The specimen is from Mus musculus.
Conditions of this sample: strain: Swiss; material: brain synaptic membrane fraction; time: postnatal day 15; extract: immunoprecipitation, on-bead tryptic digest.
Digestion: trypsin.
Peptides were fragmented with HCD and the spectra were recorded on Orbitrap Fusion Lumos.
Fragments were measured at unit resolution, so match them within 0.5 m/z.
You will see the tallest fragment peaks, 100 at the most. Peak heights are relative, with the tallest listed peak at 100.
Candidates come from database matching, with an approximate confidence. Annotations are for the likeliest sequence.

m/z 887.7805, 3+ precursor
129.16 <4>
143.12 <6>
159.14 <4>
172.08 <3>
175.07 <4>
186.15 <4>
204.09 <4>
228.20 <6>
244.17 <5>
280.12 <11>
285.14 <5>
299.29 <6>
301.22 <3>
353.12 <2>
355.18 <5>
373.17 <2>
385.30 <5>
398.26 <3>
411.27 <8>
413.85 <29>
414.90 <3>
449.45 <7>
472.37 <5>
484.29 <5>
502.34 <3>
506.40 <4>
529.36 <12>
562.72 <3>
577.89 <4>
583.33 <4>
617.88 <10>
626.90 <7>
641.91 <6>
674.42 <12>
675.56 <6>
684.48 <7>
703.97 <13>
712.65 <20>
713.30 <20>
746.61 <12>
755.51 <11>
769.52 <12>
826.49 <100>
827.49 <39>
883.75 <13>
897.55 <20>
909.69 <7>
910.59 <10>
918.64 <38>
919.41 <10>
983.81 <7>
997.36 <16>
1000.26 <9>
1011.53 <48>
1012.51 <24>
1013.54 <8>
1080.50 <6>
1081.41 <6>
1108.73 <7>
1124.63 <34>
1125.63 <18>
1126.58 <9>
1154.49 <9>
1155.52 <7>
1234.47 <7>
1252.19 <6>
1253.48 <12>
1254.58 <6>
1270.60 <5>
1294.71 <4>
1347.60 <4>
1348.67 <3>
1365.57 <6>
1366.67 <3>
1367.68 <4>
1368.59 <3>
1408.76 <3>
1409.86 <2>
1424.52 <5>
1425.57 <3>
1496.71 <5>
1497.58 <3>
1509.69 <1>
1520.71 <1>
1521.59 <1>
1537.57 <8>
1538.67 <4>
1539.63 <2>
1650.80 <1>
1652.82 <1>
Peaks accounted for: y1 +R 175.07, y3 +PI 385.30, y4 +S 472.37, y5 +G 529.36, y8 +PSL 826.49, y8²⁺ 413.85, y9 +A 897.55, y9²⁺ 449.45, y10 +N 1011.53, y10²⁺ 506.40, y11 +L 1124.63, y13 +GI 1294.71, y14 +N 1408.76, y21²⁺ 1080.50, b2 +AA 143.12, b3 +T 244.17, b4 +E 373.17, b5 +E 502.34, b11 1154.49, b11²⁺ 577.89, b12 +V 1253.48, b13 +N 1367.68, b13²⁺ 684.48, b14 +G 1424.52, b14²⁺ 713.30, b15 +I 1537.57, b15²⁺ 769.52, b16 +L 1650.80, b18²⁺ +NA 918.64, b4-H2O 355.18, b5-H2O 484.29, b14-H2O²⁺ 703.97, y8 isotope 827.49, y10 isotope 1012.51, y11 isotope 1125.63, b11 isotope 1155.52, b12 isotope 1254.58, b13 isotope 1368.59, y14 isotope 1409.86, b14 isotope 1425.57, b15 isotope 1538.67
Potential peptides: {"AATEEENSHGQVNGILNAPSLGSPIR": "very high, 99%"}
Modifications: none | Formula: C111H181N35O41 | Calculated monoisotopic mass: 2660.3154 Da | Precursor error: +1.6 ppm | Bonds covered: 16 of 25 | From protein: Tau-tubulin kinase 2 (Ttbk2, Q3UVR3) | Location: 400-425 | Organism: Mus musculus | Neutral mass: 2660.320 Da | Order not fixed by the main ion series: E6-Q11, P19-L21, P24-I25